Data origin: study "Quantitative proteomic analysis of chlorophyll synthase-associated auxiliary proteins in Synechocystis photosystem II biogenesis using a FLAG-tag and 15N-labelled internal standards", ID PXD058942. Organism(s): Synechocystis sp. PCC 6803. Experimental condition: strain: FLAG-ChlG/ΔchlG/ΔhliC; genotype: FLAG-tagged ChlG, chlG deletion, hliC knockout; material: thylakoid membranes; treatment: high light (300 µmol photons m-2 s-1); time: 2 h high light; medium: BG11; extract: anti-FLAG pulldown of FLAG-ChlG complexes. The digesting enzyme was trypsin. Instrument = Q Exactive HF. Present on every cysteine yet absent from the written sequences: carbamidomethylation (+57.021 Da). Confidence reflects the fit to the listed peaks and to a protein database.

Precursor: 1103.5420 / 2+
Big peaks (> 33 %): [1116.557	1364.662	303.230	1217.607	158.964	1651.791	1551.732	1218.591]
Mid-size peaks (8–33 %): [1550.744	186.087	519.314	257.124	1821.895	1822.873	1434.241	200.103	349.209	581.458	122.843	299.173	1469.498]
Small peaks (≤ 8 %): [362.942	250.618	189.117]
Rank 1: GQAQGLTWFTPNEEQGLTTK
Probability correct: 0.99
Chemical formula: C97H148N26O33
Calculated monoisotopic mass: 2205.0702 Da
Precursor mass error: -0.3 ppm
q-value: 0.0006
Protein match: ATP-dependent zinc metalloprotease FtsH 2 (ftsH2, Q55700)
Location: 459-478
Taxon: Synechocystis sp.
Observed mass: 2205.069 Da
Ion assignments: b2 (186.087) | internal QA (200.103) | b3 (257.124) | internal QGL (299.173) | y3 (349.209) | y5 (519.314) | y10 (1116.557) | y11 (1217.607) | y12 (1364.662) | y13 (1550.744) | y14 (1651.791) | y16 (1821.895)